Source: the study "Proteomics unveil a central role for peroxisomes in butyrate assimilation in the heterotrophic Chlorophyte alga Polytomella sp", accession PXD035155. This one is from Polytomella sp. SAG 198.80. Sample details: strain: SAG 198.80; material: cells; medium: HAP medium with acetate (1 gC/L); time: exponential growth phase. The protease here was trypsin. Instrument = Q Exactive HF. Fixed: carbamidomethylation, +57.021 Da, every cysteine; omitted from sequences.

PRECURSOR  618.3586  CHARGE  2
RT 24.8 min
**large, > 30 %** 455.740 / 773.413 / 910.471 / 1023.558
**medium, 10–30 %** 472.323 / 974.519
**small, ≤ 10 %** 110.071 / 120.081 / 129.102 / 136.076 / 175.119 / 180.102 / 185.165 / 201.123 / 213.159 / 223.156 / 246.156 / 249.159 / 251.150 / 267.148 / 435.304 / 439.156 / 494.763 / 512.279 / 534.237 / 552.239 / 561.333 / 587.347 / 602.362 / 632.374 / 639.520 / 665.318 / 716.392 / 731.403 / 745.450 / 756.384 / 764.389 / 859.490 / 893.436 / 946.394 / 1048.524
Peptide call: LVLHGEDLLAR (very strong, 99%)
Modifications: none
Chemical formula: C55H94N16O16
Precursor mass error: -0.6 ppm
Matched intensity: 79%
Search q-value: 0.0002
Measured neutral mass: 1234.703 Da
Order not shown by the fragments: L1-V2
Fragment annotation: immonium H at 110.07, y1 at 175.12, a2 at 185.17, b2 at 213.16, LH-CO internal at 223.16, y2 at 246.16, LH internal at 251.15, HGED internal at 439.16, y8++ at 455.74, y4 at 472.32, y9++ at 512.28, y5 at 587.35, y6 at 716.39, y7-NH3 at 756.38, b7 at 764.39, y7 at 773.41, y8 at 910.47, y9 at 1023.56